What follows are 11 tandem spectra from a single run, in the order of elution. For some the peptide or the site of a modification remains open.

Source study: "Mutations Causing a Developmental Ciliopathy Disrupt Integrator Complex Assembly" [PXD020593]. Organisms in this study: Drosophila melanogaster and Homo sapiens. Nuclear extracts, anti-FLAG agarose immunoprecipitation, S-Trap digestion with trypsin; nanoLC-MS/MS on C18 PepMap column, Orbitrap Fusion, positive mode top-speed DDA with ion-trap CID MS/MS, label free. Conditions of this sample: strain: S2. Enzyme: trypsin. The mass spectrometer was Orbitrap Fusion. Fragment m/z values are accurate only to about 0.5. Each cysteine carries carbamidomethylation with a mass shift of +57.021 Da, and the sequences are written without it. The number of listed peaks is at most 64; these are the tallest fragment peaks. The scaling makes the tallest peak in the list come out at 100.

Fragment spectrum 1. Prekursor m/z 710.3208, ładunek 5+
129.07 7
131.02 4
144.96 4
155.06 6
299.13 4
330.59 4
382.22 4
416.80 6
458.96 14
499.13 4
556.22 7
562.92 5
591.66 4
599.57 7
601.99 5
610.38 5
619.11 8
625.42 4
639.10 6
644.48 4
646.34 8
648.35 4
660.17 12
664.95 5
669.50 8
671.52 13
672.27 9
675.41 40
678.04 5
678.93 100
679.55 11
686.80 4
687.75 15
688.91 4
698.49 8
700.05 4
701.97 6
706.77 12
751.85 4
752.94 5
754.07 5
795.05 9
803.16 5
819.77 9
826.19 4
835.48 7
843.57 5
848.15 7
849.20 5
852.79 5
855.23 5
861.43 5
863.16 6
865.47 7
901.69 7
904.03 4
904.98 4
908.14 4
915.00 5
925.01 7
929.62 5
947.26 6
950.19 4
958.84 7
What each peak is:
b5-H2O+: 382.22
y6+: 660.17
y14++: 687.75
b19-H2O++ or b19-NH3++: 819.77
Interpretation: GTPGSGSSQSNGHNSGAN[Deamidated]GSTGSSVHLAGAGAHPSNTNK
Posterior probability: 45%
Next best: GTPGSGSSQSN[Deamidated]GHNSGANGSTGSSVHLAGAGAHPSNTNK, probability 20%

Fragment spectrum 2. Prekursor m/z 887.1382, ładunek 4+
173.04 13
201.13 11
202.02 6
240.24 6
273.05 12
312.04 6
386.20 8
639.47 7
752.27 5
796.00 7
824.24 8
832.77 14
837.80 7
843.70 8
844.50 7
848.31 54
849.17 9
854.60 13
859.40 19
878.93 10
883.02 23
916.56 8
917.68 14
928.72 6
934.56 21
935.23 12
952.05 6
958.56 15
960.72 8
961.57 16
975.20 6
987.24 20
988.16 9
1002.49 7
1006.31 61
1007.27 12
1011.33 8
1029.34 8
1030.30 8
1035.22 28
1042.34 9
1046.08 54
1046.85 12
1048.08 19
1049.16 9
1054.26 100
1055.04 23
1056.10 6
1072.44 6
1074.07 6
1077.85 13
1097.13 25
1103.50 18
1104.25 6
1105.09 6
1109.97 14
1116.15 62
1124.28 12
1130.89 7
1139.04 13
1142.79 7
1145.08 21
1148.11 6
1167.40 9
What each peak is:
a2+: 173.04
b2+: 201.13
b3-H2O+: 240.24
y5-NH3+: 639.47
y14++: 752.27
y15++: 796.00
b21-H2O++: 848.31
parent-H2O++++: 883.02
y30+++: 934.56
y20++: 960.72
y32+++: 987.24
y33+++: 1006.31
y34+++: 1035.22
y22++: 1046.08
y35+++: 1054.26
y36+++: 1077.85
y37+++: 1097.13
y23++: 1103.50
y38+++: 1116.15
y24++: 1139.04
y39+++: 1145.08
y25++: 1167.40
Interpretation: LSGGAGSGSAGSGHEGAN[Deamidated]GNSGGAGSNTTNSGGESPRPMR
Posterior probability: 90%
Next best: -

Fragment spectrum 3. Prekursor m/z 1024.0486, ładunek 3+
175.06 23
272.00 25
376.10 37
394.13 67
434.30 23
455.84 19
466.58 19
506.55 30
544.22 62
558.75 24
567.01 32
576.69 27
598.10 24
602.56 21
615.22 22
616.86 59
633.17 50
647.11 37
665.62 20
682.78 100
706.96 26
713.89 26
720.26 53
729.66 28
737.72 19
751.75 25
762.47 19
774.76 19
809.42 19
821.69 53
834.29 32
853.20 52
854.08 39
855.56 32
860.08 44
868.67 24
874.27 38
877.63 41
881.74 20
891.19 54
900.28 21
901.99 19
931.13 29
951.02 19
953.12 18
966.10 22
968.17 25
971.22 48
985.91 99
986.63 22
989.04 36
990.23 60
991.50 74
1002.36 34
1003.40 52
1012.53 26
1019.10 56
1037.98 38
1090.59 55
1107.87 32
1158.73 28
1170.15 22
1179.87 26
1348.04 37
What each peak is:
y1+: 175.06
b3+: 394.13
y5-H2O+: 615.22
b10++: 616.86
y5+: 633.17
b12-H3PO4++: 682.78
y6+: 720.26
b20-H3PO4+++: 751.75
y7+: 834.29
b14++: 853.20
b7+: 860.08
b15-H3PO4++: 868.67
y8+: 891.19
b25+++ or b16-H2O++: 966.10
b8-H2O+: 971.22
b8+: 989.04
parent-H3PO4+++: 991.50
b18++: 1090.59
b21-H3PO4++: 1170.15
Interpretation: KHQPSDS[Phospho]ENEDDQDEDDDGNSSIEER
Posterior probability: 35%
Next best: KHQPS[Phospho]DSENEDDQDEDDDGNSSIEER, probability 35%
The doubt is over which residue is modified.

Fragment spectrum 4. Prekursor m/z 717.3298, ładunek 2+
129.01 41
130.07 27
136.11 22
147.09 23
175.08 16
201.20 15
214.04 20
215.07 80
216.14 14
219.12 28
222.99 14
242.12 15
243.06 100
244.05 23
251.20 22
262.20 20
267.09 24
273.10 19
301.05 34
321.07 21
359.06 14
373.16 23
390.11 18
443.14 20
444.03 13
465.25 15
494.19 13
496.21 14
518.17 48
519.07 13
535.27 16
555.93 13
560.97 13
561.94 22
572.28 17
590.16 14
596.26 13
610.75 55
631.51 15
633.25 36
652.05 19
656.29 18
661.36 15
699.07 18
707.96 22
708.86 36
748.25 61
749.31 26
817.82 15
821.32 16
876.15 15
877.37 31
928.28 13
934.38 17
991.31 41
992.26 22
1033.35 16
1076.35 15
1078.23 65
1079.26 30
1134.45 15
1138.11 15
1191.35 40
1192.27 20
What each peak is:
y1+: 175.08
a2+: 215.07
b2+: 243.06
y2+: 262.20
y3+: 390.11
b4+: 443.14
y8++: 496.21
y4+: 518.17
y4+ isotope: 519.07
y10++: 596.26
y5+: 633.25
y6+: 748.25
y6+ isotope: 749.31
y7+: 877.37
y8+: 991.31
y8+ isotope: 992.26
y9+: 1078.23
y9+ isotope: 1079.26
y10+: 1191.35
y10+ isotope: 1192.27
Interpretation: IELSNEN[Deamidated]DQQSR
Posterior probability: 98%
Next best: -

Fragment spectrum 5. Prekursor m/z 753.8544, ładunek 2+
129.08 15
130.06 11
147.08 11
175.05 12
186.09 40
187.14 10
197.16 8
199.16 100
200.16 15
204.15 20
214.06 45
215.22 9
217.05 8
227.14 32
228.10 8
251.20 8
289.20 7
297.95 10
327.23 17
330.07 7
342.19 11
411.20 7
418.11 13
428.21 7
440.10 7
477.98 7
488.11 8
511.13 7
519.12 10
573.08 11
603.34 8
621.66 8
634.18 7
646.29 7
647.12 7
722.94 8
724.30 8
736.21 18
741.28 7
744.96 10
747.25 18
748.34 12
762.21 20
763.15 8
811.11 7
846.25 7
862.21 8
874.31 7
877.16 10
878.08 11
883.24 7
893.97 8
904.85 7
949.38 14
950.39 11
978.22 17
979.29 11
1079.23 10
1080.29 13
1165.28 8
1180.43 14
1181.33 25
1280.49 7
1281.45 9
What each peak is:
y1+: 175.05
a2+: 186.09
b2-NH3+: 197.16
b2+: 214.06
y2+: 289.20
b3+: 327.23
b4-NH3+: 411.20
y3+: 418.11
b4+: 428.21
b5-H2O+: 511.13
y4+: 519.12
y5+: 634.18
parent-H2O++: 744.96
y7+: 762.21
y7+ isotope: 763.15
y8+: 877.16
y9+: 978.22
y9+ isotope: 979.29
y11+: 1180.43
Interpretation: NVITTTN[Deamidated]GADTENR
Posterior probability: 98%
Next best: -

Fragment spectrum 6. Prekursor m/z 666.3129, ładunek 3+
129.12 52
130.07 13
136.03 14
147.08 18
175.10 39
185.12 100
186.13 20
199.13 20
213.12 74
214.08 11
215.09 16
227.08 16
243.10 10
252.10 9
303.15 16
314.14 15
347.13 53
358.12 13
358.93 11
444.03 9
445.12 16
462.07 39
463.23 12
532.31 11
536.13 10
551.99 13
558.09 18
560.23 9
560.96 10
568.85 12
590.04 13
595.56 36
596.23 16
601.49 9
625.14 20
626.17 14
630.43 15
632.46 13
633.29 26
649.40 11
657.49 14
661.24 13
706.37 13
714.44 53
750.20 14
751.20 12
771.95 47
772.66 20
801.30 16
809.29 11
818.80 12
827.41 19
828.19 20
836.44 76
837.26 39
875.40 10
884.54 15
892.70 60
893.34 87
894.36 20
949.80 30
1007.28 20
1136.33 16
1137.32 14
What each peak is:
immonium Y: 136.03
y1+: 175.10
a2+: 185.12
b2+: 213.12
y3+: 347.13
y4-NH3+: 445.12
y4+: 462.07
y4+ isotope: 463.23
y9++: 568.85
y14+++: 595.56
y11++: 714.44
y6+: 750.20
y12++: 771.95
y13++: 836.44
y14++: 893.34
y8+: 1007.28
y9+: 1136.33
y9+ isotope: 1137.32
Interpretation: VLIEDYKEQECKN[Deamidated]GDR
Posterior probability: 99%
Next best: -

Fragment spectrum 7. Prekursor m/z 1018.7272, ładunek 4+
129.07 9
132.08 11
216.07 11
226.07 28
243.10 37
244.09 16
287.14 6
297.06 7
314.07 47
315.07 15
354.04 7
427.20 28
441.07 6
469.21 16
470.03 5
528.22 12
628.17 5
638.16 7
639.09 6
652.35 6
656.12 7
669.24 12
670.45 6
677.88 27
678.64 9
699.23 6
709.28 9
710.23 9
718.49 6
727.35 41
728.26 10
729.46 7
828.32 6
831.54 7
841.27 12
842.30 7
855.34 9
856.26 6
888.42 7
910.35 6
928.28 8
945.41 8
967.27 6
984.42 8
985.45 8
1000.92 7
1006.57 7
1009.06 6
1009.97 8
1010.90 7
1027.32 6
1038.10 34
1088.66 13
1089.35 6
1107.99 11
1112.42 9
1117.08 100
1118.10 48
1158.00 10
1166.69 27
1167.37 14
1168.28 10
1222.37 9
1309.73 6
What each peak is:
y1-H2O+: 129.07
b2-NH3+ or y2-H2O+: 226.07
b2+: 243.10
y2+: 244.09
b3-NH3+: 297.06
b3+: 314.07
b4+: 427.20
y4+: 469.21
y4+ isotope: 470.03
b5+: 528.22
b12++: 677.88
b7-H2O+ or y6-H2O+: 709.28
b7-NH3+ or y6-NH3+: 710.23
y6+ or b7+: 727.35
y14++: 831.54
y8+: 841.27
y8+ isotope: 842.30
b8+: 855.34
b8+ isotope: 856.26
y16++: 945.41
b9+: 984.42
y18++: 1038.10
y19++: 1088.66
y20-H2O++: 1107.99
b10+: 1112.42
y20++: 1117.08
y21-NH3++ or y21-H2O++: 1158.00
y21++: 1166.69
y24++: 1309.73
Interpretation: NQALTQAQEQNQVASQVGTGQDIYEFHEDGGEEPKPK at M+1
Posterior probability: 50%
Next best: NQALTQAQEQN[Deamidated]QVASQVGTGQDIYEFHEDGGEEPKPK, probability 20%; NQALTQAQEQNQVASQ[Deamidated]VGTGQDIYEFHEDGGEEPKPK, probability 10%

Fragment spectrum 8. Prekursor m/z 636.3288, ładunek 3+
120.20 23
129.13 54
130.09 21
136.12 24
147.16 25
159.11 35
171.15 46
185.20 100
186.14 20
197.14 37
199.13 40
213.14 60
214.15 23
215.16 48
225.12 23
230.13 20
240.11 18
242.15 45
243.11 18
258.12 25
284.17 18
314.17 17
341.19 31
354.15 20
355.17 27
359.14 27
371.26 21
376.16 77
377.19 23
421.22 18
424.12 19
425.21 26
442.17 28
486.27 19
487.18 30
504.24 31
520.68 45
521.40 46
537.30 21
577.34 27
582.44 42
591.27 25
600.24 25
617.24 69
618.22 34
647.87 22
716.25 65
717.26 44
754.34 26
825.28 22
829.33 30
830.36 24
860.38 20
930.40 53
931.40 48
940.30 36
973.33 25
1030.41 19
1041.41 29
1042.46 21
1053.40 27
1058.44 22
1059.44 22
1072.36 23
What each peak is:
y1-H2O+: 129.13
y1+: 147.16
a2+: 215.16
b2-H2O+: 225.12
y2+: 284.17
b3-H2O+: 354.15
y3+: 421.22
b10++: 577.34
y10++: 591.27
y11++: 647.87
y6+: 754.34
y7+: 825.28
y8+: 940.30
y9+: 1053.40
Interpretation: ELEQLIQLN[Deamidated]ATTMHHK
Posterior probability: 98%
Next best: -

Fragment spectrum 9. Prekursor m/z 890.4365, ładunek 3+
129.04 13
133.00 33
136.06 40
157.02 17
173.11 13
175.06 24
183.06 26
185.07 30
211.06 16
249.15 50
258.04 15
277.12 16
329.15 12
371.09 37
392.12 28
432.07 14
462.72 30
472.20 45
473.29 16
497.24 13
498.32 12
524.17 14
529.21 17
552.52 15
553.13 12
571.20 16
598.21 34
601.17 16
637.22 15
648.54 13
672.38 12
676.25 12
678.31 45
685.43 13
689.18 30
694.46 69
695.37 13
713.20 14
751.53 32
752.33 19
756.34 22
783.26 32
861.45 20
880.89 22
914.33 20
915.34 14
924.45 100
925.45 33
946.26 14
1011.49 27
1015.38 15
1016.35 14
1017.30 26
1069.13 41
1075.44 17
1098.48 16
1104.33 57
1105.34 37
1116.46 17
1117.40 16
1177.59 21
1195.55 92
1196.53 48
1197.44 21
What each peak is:
a1+: 129.04
y1-H2O+: 157.02
y1+: 175.06
a3+: 329.15
y9++: 462.72
y4+: 472.20
y4+ isotope: 473.29
b5+: 529.21
b10++: 552.52
y5+: 571.20
y12++: 598.21
b11++: 601.17
y13++: 678.31
b6+: 689.18
y7+: 756.34
y15++: 783.26
y9+: 924.45
y9+ isotope: 925.45
b8+: 946.26
y10+: 1011.49
b9+: 1017.30
y11+: 1098.48
b10+: 1104.33
b10+ isotope: 1105.34
y12-H2O+: 1177.59
y12+: 1195.55
y12+ isotope: 1196.53
Interpretation: RSIN[Deamidated]GCPCASPICPSSPAGQVLALR
Posterior probability: 90%
Next best: -

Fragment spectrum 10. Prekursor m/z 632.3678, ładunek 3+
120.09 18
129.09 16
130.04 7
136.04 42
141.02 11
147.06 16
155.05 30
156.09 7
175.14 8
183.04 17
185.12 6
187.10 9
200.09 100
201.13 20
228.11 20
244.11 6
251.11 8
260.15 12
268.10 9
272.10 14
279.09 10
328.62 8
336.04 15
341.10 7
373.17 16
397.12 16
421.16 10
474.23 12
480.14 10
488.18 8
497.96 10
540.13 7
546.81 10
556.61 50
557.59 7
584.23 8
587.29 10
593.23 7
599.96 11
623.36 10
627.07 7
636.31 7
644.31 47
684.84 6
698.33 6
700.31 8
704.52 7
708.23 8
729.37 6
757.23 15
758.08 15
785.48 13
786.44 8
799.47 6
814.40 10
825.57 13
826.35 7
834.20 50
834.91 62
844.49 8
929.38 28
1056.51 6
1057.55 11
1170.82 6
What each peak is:
y1-H2O+: 129.09
y1+: 147.06
y3++: 187.10
a2+: 200.09
b2+: 228.11
y2+: 260.15
y3+: 373.17
y4+: 488.18
y15+++: 556.61
y11++: 636.31
b13++: 704.52
b7-NH3+: 708.23
y6+: 729.37
y13++: 757.23
y15-H2O++: 825.57
y15++: 834.91
y7+: 844.49
y9+: 1057.55
y10+: 1170.82
Interpretation: NIPGIETINVDKLN[Deamidated]LLK
Posterior probability: 95%
Next best: -

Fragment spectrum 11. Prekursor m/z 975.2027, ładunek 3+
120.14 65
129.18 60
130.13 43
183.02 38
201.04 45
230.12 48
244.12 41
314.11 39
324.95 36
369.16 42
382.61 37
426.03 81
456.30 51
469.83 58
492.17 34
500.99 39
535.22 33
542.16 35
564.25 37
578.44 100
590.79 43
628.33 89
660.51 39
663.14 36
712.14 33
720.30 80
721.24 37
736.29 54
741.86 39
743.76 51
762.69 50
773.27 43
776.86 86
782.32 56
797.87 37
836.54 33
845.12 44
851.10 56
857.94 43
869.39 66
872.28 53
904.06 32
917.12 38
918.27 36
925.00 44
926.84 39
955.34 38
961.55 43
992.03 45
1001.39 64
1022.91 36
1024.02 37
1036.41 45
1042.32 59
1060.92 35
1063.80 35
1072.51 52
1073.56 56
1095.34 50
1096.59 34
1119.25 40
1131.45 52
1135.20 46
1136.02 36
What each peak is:
b14++: 720.30
b6+: 736.29
b15++: 776.86
b17++: 869.39
y8+: 872.28
y19++: 955.34
b19++: 961.55
y9+: 1001.39
y10+: 1072.51
Interpretation: VIKHEEGGYAAVANIANLAEALTDIVIK at M+1
Posterior probability: 85%
Next best: -